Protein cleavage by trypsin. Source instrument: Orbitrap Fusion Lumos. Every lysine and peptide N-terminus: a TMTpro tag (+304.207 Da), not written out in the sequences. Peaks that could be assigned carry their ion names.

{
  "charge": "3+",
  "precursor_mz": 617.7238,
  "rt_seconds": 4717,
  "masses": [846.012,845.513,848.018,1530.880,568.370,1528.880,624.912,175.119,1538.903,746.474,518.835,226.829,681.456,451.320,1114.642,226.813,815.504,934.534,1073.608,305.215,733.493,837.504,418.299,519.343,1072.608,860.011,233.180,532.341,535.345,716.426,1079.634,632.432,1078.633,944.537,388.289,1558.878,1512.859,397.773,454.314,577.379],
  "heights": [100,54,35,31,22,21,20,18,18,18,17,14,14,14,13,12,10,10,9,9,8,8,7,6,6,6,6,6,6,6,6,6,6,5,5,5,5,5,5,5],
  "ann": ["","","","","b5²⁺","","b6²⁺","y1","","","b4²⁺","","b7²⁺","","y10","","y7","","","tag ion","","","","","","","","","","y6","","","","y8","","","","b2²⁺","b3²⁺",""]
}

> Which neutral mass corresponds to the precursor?
First m/z − 1.00728, then × 3: 1850.150 Da.

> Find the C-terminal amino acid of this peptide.
It is arginine (R).

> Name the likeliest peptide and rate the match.
KGIEVLLLSDR - 0.99